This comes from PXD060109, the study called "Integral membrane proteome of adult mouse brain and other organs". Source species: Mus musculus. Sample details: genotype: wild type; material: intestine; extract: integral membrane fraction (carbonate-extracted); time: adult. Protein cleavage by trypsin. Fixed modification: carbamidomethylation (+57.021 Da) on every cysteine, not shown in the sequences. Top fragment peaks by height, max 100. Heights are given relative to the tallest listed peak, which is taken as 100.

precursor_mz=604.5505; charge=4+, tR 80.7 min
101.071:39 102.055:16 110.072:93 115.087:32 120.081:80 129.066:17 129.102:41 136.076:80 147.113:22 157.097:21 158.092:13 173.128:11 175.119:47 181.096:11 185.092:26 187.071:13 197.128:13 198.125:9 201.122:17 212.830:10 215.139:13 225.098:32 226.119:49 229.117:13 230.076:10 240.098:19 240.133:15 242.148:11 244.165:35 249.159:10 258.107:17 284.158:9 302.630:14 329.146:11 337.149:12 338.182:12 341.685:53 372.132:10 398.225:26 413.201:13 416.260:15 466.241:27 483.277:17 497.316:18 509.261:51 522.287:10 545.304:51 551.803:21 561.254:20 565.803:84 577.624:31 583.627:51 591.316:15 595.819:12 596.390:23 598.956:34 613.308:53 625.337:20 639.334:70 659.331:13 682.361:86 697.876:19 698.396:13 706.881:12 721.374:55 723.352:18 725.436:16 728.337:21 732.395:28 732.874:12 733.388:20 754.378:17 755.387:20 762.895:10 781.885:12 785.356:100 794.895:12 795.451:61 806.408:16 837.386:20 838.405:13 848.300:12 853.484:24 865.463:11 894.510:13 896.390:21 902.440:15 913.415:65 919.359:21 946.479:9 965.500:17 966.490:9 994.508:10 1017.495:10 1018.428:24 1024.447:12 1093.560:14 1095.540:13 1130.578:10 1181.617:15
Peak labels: 785.356: y6+, 110.072: imm(H), 565.803: b11++, 120.081: imm(F), 136.076: imm(Y), 639.334: b12++, 913.415: y7+, 613.308: y4+, 509.261: b10++, 175.119: y1+, 101.071: imm(Q), 466.241: y3+, 185.092: b2+, 157.097: a2+, 728.337: y5+, 896.390: y7-NH3+, 561.254: y9-NH3++, 102.055: imm(E), 158.092: y1-NH3+, 413.201: b4+, 338.182: y2+, 1024.447: y8-NH3+, 242.148: int(GAL), 284.158: b3+, 946.479: b9+
First choice: SPVEKPHNGALFPQQGDFQYR
How sure: 99%
Modified residues: none
Chemical formula: C109H159N31O32
Monoisotopic mass: 2414.1767 Da
Error: -1.6 ppm
Backbone bonds with an ion: 14 of 20
Protein's organism: Mus musculus
Measured neutral mass: 2414.173 Da
Order taken from the database: S1-P2, K5-G9, P13-Q14